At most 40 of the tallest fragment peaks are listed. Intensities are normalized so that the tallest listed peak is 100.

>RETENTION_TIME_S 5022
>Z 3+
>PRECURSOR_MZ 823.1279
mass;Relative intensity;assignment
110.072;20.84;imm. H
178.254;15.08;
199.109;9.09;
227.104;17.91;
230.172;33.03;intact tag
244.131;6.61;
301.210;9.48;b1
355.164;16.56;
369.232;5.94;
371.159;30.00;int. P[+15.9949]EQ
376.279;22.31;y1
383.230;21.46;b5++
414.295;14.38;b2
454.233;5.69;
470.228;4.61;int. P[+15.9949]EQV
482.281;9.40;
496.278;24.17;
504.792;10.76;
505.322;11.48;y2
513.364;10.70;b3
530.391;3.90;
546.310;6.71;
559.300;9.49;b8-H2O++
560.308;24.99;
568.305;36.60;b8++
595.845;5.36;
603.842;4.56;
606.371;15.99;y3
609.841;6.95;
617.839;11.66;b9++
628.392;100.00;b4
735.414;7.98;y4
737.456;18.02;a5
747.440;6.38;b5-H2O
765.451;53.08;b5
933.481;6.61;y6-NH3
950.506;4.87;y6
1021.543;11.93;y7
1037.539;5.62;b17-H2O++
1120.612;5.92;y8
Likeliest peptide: [+229.1629]-ALVDHP[+15.9949]EQVLVAQSETEK[+229.1629] (confidence 0.35)

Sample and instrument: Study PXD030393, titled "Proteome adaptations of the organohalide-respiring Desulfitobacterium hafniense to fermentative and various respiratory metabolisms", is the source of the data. The biological source of the sample is Desulfitobacterium hafniense DCB-2. Sample conditions: strain: DCB-2; material: cells; extract: OFF-Gel peptide fraction; fraction: 02. Digestion enzyme: trypsin. Spectra were recorded on Orbitrap Fusion Lumos using HCD fragmentation.